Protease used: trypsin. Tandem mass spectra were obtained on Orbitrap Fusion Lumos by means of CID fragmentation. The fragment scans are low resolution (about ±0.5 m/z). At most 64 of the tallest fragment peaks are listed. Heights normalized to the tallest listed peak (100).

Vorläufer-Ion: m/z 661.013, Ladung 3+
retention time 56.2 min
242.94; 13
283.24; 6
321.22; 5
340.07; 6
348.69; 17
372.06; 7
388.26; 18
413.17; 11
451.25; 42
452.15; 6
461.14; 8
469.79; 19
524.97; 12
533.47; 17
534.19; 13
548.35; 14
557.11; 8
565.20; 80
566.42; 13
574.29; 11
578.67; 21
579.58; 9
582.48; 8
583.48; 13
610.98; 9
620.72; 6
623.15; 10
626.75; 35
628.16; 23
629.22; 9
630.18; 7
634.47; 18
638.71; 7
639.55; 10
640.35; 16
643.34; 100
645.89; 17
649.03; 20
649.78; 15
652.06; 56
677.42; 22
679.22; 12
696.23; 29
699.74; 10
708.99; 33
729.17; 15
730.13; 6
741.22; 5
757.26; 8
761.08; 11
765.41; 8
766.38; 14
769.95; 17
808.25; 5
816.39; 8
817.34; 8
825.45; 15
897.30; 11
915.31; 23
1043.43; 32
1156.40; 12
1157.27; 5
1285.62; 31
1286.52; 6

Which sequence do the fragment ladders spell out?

The precursor at m/z 661.013, charge 3+, has a neutral mass of 1980.017 Da.

Reading from the C-terminal end, the y series starts at water plus a proton (19.018):
y1 451.25: +432.23 = K(+304.21)
y2 565.20: +113.95 = N
y3 696.23: +131.03 = M
y4 825.45: +129.22 = E
Taking the last y ion from MH+ leaves 1155.57 = a stretch of undetermined residues

With a proton (1.007) as the starting point, the b ladder from the N-terminus reads:
b2 242.94: +241.93 = a gap that may be E + L/I, or N + Q (this step gives no order)
b3 372.06: +129.12 = E
b? 557.11: +185.05 = a gap that may be A + N, or G + Q (this step gives no order)
b? 628.16: +71.05 = A
b? 729.17: +101.01 = T
b? 816.39: +87.22 = S
b? 915.31: +98.92 = V
b? 1043.43: +128.12 = Q
b? 1156.40: +112.97 = L/I
b? 1285.62: +129.22 = E
Step from the final b ion to the whole peptide (MH+ - H2O): 677.39 = a stretch of undetermined residues

Reading, N- to C-terminus: <241.93>E<185.05>ATSVQLEMNK[TMTpro] (unresolved stretches are given as masses). Any L could be I.

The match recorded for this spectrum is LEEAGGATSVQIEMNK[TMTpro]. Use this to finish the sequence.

- LE: calculated 242.127, observed 241.93
- AGG: calculated 185.080, observed 185.05
Its calculated mass is 1980.016 Da, and the precursor gives 1980.017.

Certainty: very strong
Peak identities: 451.25 = y1 | 565.20 = y2 | 283.24 = y2++ | 696.23 = y3 | 348.69 = y3++ | 825.45 = y4 | 413.17 = y4++ | 469.79 = y5++ | 583.48 = y7++ | 626.75 = y8++ | 677.42 = y9++ | 741.22 = y11++ | 769.95 = y12++ | 242.94 = b2 | 372.06 = b3 | 557.11 = b6 | 628.16 = b7 | 729.17 = b8 | 816.39 = b9 | 915.31 = b10 | 1043.43 = b11 | 1156.40 = b12 | 578.67 = b12++ | 1285.62 = b13 | 643.34 = b13++ | 708.99 = b14++ | 679.22 = y3-NH3 | 808.25 = y4-NH3 | 897.30 = b10-H2O | 699.74 = b14-H2O++ | 452.15 = y1 isotope | 629.22 = b7 isotope | 730.13 = b8 isotope | 1157.27 = b12 isotope | 1286.52 = b13 isotope